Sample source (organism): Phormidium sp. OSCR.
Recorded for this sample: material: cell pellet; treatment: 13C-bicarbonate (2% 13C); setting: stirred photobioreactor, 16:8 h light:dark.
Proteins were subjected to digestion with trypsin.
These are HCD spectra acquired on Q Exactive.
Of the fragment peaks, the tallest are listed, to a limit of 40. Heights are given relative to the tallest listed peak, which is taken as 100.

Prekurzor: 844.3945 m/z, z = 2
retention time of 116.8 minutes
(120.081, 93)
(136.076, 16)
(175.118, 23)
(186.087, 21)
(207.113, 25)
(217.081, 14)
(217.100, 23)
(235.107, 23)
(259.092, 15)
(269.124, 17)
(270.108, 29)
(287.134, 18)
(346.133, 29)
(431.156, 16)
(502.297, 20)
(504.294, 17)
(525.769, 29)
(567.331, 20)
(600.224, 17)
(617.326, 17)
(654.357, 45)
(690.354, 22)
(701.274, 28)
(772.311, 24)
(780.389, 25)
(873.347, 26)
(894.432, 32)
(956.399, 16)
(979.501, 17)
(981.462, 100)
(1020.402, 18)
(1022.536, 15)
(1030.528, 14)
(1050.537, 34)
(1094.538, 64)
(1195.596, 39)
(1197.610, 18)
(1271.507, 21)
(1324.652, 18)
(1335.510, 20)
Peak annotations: 120.081 -> Imm-F, 136.076 -> Imm-Y, 207.113 -> a2+, 217.081 -> internal SE, 217.100 -> b2-H2O+, 235.107 -> b2+, 259.092 -> internal EE, 502.297 -> y4+, 617.326 -> y5+, 780.389 -> y6+, 894.432 -> y7+, 981.462 -> y8+, 1094.538 -> y9+, 1195.596 -> y10+
Possible sequences:
1. FSEETLSNYDNQLK, 99%
Mods: none
Elemental formula: C73H110N18O28
Matched intensity: 47%
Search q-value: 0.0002